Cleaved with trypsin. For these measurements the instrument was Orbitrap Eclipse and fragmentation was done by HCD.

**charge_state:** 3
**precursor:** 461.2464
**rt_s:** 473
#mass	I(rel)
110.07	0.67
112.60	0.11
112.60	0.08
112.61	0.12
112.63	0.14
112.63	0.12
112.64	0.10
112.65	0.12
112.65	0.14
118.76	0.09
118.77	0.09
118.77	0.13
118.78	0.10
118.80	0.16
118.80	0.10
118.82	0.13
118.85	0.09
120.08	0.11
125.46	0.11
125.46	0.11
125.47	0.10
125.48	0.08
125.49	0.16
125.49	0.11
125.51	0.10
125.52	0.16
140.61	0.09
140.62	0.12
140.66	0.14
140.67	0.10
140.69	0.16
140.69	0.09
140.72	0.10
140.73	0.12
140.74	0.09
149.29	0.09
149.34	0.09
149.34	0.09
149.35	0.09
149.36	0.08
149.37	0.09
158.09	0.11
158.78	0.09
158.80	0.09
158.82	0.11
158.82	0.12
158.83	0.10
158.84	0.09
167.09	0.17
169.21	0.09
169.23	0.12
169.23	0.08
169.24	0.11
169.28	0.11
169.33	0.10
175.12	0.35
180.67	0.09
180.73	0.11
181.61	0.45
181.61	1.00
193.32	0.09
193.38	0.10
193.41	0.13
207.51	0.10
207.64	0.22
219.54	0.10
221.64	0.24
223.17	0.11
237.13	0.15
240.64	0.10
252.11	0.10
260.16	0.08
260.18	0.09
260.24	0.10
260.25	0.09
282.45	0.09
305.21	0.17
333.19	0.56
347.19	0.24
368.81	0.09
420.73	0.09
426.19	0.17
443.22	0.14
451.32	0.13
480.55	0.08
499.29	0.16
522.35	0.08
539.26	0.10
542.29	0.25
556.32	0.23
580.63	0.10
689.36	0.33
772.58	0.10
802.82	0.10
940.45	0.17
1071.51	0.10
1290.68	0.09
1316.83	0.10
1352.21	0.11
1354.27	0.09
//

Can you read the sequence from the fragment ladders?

The precursor ion at m/z 461.2464 carries charge 3+, so its neutral mass is 1380.717 Da.

We read the y series from the C-terminus, starting from water plus a proton (19.018):
y1 175.12: +156.10 = R
y3 443.22: +268.10 = a gap that may be H + M (this step gives no order)
y4 542.29: +99.07 = V
y5 689.36: +147.07 = F
y ion 940.45: +251.09 = a gap that may be H + N (this step gives no order)
Last y ion to whole peptide (MH+): 441.27 = H with the terminal +304.21

The b series is read from the N-terminus and starts from a proton (1.007):
b2 499.29: +498.28 = a gap that may be G + H, after taking off the terminal +304.21 (this step gives no order)
b3 556.32: +57.03 = G

Given the precursor mass, the b ion at 499.29 and the y ion at 940.45 break bonds that are 57.01 apart: G
Given the precursor mass, the b ion at 556.32 and the y ion at 689.36 break bonds that are 137.05 apart: H

Combined: [+304.2071]-HGGHFV{268.10}R. These steps give only the mass of each gap.

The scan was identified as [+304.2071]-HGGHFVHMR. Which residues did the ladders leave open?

268.10: HM, 268.099 by calculation
The peptide's calculated mass is 1380.716 Da.

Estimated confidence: confident, 99%
Explained peaks: [(110.07, "H immonium"), (120.08, "F immonium"), (158.09, "y1-NH3"), (175.12, "y1"), (221.64, "b1^2+"), (252.11, "internal GGH"), (305.21, "cleaved tag"), (347.19, "b4^2+"), (420.73, "b5^2+"), (426.19, "y3-NH3"), (443.22, "y3"), (499.29, "b2"), (542.29, "y4"), (556.32, "b3"), (689.36, "y5"), (940.45, "y8")]